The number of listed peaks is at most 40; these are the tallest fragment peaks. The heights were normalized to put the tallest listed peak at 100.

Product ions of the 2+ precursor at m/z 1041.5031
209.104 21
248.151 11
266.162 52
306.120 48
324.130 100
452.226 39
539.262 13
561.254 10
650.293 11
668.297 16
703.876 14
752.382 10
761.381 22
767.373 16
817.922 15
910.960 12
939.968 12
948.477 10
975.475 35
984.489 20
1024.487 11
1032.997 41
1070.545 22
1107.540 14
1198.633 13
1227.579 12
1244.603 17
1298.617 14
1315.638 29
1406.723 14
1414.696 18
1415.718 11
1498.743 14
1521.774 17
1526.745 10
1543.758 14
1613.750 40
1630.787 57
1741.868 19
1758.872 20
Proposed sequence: DAHKSEVAHRFKDLGEEN (almost certain)
PTMs: none; Chemical formula: C88H136N28O31; Protein match: Albumin (ALB, P02768); Residues: 25-42; Stretches of unproven order: D1-A2, R10-K12, G15-E16, E17-N18
Annotation: internal-AH (209.104), internal-HK (266.162), b_3-H2O (306.120), b_3 (324.130), b_4 (452.226), b_5 (539.262), y_5 (561.254), b_6-H2O (650.293), b_6 (668.297), b_12^2 (703.876), b_13-H2O^2 (752.382), b_13^2 (761.381), b_7 (767.373), b_14^2 (817.922), b_16^2 (910.960), y_16-NH3^2 (939.968), y_16^2 (948.477), b_9 (975.475), parent-NH3^2 (1032.997), y_9 (1107.540), y_10-NH3 (1227.579), y_10 (1244.603), y_11-NH3 (1298.617), y_11 (1315.638), b_12 (1406.723), y_12 (1414.696), b_13 (1521.774), y_13-NH3 (1526.745), y_13 (1543.758), y_14-NH3 (1613.750), y_14 (1630.787), y_15-NH3 (1741.868), y_15 (1758.872)

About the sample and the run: Sample from Homo sapiens. Sample details: material: urine; method: CE-MS/MS, Orbitrap Velos, positive mode, HCD. Measurement was carried out with no protease digestion.